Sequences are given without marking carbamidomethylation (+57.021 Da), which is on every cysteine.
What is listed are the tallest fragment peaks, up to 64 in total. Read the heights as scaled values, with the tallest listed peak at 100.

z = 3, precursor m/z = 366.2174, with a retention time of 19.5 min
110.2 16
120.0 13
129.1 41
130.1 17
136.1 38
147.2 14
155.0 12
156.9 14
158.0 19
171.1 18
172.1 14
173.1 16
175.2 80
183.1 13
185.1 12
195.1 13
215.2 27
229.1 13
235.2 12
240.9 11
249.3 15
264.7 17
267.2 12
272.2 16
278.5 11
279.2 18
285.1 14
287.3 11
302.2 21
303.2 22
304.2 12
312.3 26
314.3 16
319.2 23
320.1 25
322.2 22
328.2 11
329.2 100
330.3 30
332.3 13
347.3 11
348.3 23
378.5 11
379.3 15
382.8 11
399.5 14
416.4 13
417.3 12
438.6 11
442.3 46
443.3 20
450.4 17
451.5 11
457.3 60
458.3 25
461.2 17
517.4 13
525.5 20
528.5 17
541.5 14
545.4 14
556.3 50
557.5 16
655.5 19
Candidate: YRHVVLPGR
ID confidence: confident, 99%
Formula: C50H81N17O11
Monoisotopic mass: 1095.6301 Da
Intensity explained: 40%
Protein: Replication restart protein PriA (priA, A0A2N9AVD2)
Position in protein: 367-375
Measured neutral mass: 1095.630 Da
Residues the ladder does not order: Y1-R2, P7-G8
Assigned peaks:
110.2 16 imm. H
120.0 13 none
129.1 41 none
130.1 17 none
136.1 38 imm. Y
147.2 14 none
155.0 12 none
156.9 14 none
158.0 19 none
171.1 18 none
172.1 14 none
173.1 16 none
175.2 80 y1
183.1 13 none
185.1 12 none
195.1 13 none
215.2 27 y2-NH3
229.1 13 none
235.2 12 none
240.9 11 none
249.3 15 none
264.7 17 none
267.2 12 none
272.2 16 none
278.5 11 none
279.2 18 none
285.1 14 none
287.3 11 none
302.2 21 b2-H2O
303.2 22 b2-NH3
304.2 12 none
312.3 26 none
314.3 16 none
319.2 23 none
320.1 25 b2
322.2 22 none
328.2 11 b5 2+
329.2 100 y3
330.3 30 none
332.3 13 none
347.3 11 none
348.3 23 none
378.5 11 none
379.3 15 none
382.8 11 none
399.5 14 none
416.4 13 none
417.3 12 none
438.6 11 none
442.3 46 y4
443.3 20 none
450.4 17 none
451.5 11 none
457.3 60 b3
458.3 25 b3 isotope
461.2 17 none
517.4 13 none
525.5 20 none
528.5 17 none
541.5 14 none
545.4 14 none
556.3 50 b4
557.5 16 b4 isotope
655.5 19 none

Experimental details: Material from Methylorubrum extorquens PA1 was analysed. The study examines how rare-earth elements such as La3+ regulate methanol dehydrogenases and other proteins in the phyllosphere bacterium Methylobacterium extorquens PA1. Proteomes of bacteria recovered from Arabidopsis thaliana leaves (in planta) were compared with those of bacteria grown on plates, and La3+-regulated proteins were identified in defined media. Conditions of this sample: strain: PA1; material: bacterial cells. Enzyme used for proteolysis: trypsin. How were the spectra acquired? On Orbitrap Fusion, using HCD. Low-resolution MS/MS; allow 0.5 m/z on fragment masses.